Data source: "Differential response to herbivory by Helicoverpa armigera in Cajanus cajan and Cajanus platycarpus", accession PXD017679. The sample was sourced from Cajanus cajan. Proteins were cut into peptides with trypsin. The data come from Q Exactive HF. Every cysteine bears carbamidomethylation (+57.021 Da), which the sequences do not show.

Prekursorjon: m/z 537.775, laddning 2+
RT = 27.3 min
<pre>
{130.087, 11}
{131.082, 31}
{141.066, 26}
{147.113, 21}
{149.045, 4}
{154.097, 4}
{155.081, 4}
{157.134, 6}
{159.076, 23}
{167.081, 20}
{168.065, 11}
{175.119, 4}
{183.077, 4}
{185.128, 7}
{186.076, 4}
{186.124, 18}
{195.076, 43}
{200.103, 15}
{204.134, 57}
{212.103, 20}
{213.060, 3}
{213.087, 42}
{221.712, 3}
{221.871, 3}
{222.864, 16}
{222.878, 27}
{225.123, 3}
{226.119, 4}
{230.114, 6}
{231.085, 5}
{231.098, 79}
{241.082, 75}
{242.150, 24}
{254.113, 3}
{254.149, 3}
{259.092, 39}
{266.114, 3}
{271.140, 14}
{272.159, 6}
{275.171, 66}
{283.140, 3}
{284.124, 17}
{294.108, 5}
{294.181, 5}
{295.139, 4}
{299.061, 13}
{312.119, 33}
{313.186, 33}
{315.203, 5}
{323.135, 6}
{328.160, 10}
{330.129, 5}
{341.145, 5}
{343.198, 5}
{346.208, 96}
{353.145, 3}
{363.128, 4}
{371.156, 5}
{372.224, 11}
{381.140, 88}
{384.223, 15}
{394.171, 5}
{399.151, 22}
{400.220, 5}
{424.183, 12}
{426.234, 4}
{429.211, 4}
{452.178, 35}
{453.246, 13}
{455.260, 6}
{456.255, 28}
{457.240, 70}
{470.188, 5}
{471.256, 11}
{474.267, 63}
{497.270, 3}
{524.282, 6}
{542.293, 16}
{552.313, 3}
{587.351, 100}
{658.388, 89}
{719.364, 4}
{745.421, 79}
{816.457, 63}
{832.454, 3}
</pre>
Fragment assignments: 147.113 y1+, 204.134 y2+, 275.171 y3+, 346.208 y4+, 474.267 y5+, 587.351 y6+, 294.181 y6++, 658.388 y7+, 745.421 y8+, 816.457 y9+, 259.092 b2+, 330.129 b3+, 130.087 y1-NH3+, 186.124 y2-H2O+, 457.240 y5-NH3+, 400.220 y9-NH3++, 241.082 b2-H2O+, 312.119 b3-H2O+, 399.151 b4-H2O+, 470.188 b5-H2O+, 231.098 a2+, 131.082 int. AS-CO, 141.066 int. AS-H2O, 157.134 int. AI-CO, 159.076 int. AS, 185.128 int. AI, 200.103 int. QA, 212.103 int. ASA-H2O, 230.114 int. ASA, 242.150 int. IQ, 254.149 int. SAI-H2O, 271.140 int. QAA, 272.159 int. SAI, 313.186 int. AIQ, 328.160 int. QAAG, 343.198 int. ASAI, 384.223 int. AIQA
Leading candidate: EEASAIQAAGK
Confidence: very high
Other candidates: -
Modifications: none | Intensity explained: 70% | Organism: Cajanus cajan | Precursor neutral mass: 1073.535 Da | Order taken from the database: none